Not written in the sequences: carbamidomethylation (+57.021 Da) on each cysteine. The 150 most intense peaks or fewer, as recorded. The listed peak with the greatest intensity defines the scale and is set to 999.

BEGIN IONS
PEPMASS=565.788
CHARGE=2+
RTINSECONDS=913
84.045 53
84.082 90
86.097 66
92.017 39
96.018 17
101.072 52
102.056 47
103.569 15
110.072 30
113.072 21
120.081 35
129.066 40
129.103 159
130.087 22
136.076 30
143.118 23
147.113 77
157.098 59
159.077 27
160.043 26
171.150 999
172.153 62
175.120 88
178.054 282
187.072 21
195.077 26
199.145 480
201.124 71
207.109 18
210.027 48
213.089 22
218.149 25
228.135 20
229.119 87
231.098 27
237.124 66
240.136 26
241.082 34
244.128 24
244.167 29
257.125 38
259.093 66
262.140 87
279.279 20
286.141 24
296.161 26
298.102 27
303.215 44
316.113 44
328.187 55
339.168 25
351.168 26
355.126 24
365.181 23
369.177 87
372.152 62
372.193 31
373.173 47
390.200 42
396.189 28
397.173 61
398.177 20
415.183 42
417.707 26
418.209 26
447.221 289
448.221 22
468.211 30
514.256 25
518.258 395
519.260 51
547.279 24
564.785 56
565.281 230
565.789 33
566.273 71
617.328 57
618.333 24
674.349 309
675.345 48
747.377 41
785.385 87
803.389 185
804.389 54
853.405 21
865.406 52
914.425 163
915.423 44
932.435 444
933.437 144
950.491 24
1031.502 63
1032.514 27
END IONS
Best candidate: VVEEGVAGQDK
Probability correct: 99%
Mods: none
Molecular formula: C47H79N13O19
Monoisotopic mass: 1129.5615 Da
Share of listed intensity explained: 73%
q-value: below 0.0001
Protein's organism: Gibberella zeae
Precursor neutral mass: 1129.561 Da
Interpreted peaks: {"171.150": "a2", "199.145": "b2", "932.435": "y9", "518.258": "y5", "674.349": "y7", "447.221": "y4", "803.389": "y8", "914.425": "y9-H2O", "129.103": "y1-H2O", "933.437": "y9 isotope", "84.082": "imm. K-NH3", "785.385": "y8-H2O", "262.140": "y2", "229.119": "internal VE", "147.113": "y1", "201.124": "internal VE-CO", "259.093": "internal EE", "1031.502": "y10", "372.152": "internal AGQD", "172.153": "a2 isotope", "157.098": "internal GV", "617.328": "y6", "328.187": "b3", "804.389": "y8 isotope", "84.045": "imm. E-H2O", "101.072": "imm. Q", "519.260": "y5 isotope", "102.056": "imm. E", "373.173": "y3-NH3", "316.113": "internal EEG", "915.423": "y9-H2O isotope", "390.200": "y3", "415.183": "internal VEEG", "129.066": "internal AG", "257.125": "internal AGQ", "241.082": "internal EE-H2O", "565.789": "precursor 2+", "372.193": "y3-H2O", "1032.514": "y10 isotope", "231.098": "internal EE-CO", "159.077": "internal EG-CO", "298.102": "internal EEG-H2O", "514.256": "b5", "618.333": "y6 isotope", "244.128": "y2-H2O", "286.141": "internal EGV", "448.221": "y4 isotope", "130.087": "y1-NH3", "187.072": "internal EG", "228.135": "internal GVA"}

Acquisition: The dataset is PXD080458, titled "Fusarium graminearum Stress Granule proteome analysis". Species: Fusarium graminearum. Conditions of this sample: extract: stress granule-enriched fraction. The peptides come from proteins digested with trypsin. Mass spectrometer used: Q Exactive.